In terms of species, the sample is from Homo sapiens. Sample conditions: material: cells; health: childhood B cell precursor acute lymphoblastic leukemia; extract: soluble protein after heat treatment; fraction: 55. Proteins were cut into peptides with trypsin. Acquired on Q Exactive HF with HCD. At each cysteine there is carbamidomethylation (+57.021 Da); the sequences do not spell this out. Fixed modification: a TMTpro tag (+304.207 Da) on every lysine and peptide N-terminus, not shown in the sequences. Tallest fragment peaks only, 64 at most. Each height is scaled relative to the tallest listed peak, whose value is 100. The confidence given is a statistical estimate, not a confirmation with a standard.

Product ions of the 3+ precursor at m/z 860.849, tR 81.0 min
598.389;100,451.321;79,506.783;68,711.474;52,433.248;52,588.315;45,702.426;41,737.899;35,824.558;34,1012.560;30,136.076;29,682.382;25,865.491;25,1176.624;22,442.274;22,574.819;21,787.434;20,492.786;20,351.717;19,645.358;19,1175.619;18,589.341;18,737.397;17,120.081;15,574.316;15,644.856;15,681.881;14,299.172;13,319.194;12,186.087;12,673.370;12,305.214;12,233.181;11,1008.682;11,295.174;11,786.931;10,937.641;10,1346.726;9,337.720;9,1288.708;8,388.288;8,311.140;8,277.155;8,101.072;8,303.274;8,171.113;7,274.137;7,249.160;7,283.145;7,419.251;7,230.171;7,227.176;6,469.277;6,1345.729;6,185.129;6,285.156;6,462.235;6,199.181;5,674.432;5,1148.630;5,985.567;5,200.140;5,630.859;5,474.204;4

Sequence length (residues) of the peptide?
The peptide is 16 residues long.

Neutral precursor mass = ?
The neutral mass is 2579.525 Da, from (m/z − 1.00728) × 3.

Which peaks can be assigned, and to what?
451.321 = y1 | 598.389 = y2 | 711.474 = y3 | 824.558 = y4 | 937.641 = y5 | 1008.682 = y6 | 442.274 = b1 | 589.341 = b2 | 295.174 = b2++ | 702.426 = b3 | 351.717 = b3++ | 865.491 = b4 | 433.248 = b4++ | 1012.560 = b5 | 506.783 = b5++ | 1175.619 = b6 | 588.315 = b6++ | 1288.708 = b7 | 644.856 = b7++ | 1345.729 = b8 | 673.370 = b8++ | 737.397 = b9++ | 786.931 = b10++ | 674.432 = a3 | 171.113 = int. LG | 185.129 = int. AI | 186.087 = int. GQ | 199.181 = int. IL-CO | 227.176 = int. IL | 249.160 = int. IY-CO | 277.155 = int. IY | 283.145 = int. YF-CO | 285.156 = int. GQV | 299.172 = int. LGQ | 311.140 = int. YF | 462.235 = int. YLGQ | 474.204 = int. YFY | 101.072 = immonium Q | 120.081 = immonium F | 136.076 = immonium Y | 305.214 = intact tag | 645.358 = b7++ 13C | 1176.624 = b6 13C | 1346.726 = b8 13C

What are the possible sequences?
* HFIYFYLGQVAILLFK (prob. 0.99)

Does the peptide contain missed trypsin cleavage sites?
No.

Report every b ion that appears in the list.
b1, b2, b3, b4, b5, b6, b7, b8, b9 and b10.